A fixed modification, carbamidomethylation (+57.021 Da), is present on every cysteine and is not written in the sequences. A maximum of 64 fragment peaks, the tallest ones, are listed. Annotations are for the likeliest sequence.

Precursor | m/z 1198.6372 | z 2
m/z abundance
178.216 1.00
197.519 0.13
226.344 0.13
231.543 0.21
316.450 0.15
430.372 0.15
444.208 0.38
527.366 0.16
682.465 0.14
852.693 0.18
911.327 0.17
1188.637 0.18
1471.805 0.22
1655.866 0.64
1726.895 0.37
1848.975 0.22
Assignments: 444.208 (b4), 1471.805 (y13), 1655.866 (y15), 1726.895 (y16)
Possible identities:
* NTLDLIAPSPADAQHWVLGLHK	60%

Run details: The sample was obtained from Homo sapiens. Recorded for this sample: material: retinal pigment epithelium, organelle-enriched fraction; clinical group: early AMD (Minnesota Grading System stage 2). The enzyme used for digestion was trypsin. The instrument was Orbitrap Fusion Lumos.